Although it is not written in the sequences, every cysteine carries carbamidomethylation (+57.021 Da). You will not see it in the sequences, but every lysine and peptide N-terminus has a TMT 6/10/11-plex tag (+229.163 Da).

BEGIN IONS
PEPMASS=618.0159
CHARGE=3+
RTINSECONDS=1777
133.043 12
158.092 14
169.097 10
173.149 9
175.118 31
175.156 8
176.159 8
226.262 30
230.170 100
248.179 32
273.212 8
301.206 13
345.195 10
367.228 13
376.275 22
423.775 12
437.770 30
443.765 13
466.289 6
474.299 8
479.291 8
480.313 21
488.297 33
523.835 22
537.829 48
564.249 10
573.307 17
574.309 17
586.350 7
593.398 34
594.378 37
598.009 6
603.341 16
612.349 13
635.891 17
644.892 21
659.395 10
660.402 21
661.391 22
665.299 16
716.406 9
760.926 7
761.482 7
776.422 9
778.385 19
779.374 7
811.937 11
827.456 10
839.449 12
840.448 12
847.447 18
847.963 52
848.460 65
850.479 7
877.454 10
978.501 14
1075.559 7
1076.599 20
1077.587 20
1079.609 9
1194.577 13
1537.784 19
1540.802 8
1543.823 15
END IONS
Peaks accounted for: {"175.118": "y1", "564.249": "y5", "665.299": "y6", "778.385": "y7", "877.454": "y8", "978.501": "y9", "1194.577": "y11", "776.422": "y12^2", "301.206": "b1", "437.770": "b4^2", "488.297": "b5^2", "537.829": "b6^2", "594.378": "b7^2", "644.892": "b8^2", "158.092": "y1-NH3", "479.291": "b5-H2O^2", "635.891": "b8-H2O^2", "716.406": "b9-NH3^2", "273.212": "a1", "612.349": "prec-NH3^3", "133.043": "immonium C(cam)", "230.170": "tag ion"}
Best hit: AKSETVLTCATGR - firm
Modifications: only the fixed ones
Error: -1.7 ppm
Matched intensity: 42%
Backbone bonds with an ion: 8 of 12
Protein match: Integrin alpha-3 (ITGA3, P26006)
Location: 896-908
Organism: Homo sapiens
Precursor neutral mass: 1851.026 Da
Order not fixed by the main ion series: S3-E4, C9-G12

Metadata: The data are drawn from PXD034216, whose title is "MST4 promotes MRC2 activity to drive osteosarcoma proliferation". The specimen is from Homo sapiens. The sample: strain: SaOS-2; material: osteosarcoma cells; tmt mix: MST4 overexpression and empty vector control, three replicates each. Digest: trypsin. Data were collected with HCD fragmentation on Orbitrap Fusion.